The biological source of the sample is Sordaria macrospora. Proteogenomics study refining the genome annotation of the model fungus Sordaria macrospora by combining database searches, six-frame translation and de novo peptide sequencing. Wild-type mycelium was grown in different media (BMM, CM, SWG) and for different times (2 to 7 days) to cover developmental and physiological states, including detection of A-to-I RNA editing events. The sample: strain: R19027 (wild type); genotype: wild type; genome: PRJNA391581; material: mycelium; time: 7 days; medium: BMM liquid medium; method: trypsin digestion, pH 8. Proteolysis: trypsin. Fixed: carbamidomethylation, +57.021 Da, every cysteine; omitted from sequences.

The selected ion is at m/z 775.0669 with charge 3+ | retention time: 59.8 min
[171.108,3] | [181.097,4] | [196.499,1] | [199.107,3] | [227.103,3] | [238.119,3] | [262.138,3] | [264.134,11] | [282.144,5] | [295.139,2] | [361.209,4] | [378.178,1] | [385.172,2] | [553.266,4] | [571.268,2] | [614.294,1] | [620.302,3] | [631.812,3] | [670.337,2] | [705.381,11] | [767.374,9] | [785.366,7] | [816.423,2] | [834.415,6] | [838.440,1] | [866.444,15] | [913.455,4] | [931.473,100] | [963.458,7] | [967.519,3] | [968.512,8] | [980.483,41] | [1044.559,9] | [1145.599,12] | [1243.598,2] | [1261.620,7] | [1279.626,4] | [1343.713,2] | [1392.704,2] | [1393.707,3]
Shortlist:
1) KFGATDFVNPTTLPEGTSVVDK (confidence 99%)
PTMs: none | Explained intensity: 83% | Taxon: Sordaria macrospora | Measured neutral mass: 2322.179 Da | Stretches of unproven order: K1-D6, P10-T11, G16-V19, D21-K22
Explained peaks:
PT-18 internal 181.10
PT internal 199.11
PE internal 227.10
y_2 262.14
y_3 361.21
PEGT internal 385.17
PEGTSV internal 571.27
b_6 620.30
b_12-17^2+ 631.81
y_7 705.38
b_7 767.37
y_8-18 816.42
y_8 834.42
a_8 838.44
b_8 866.44
y_9-18 913.46
y_9 931.47
b_9-17 963.46
b_9 980.48
y_10 1044.56
y_11 1145.60
b_12-18 1261.62
b_12 1279.63
y_13 1343.71
b_13 1392.70
b_13 13C 1393.71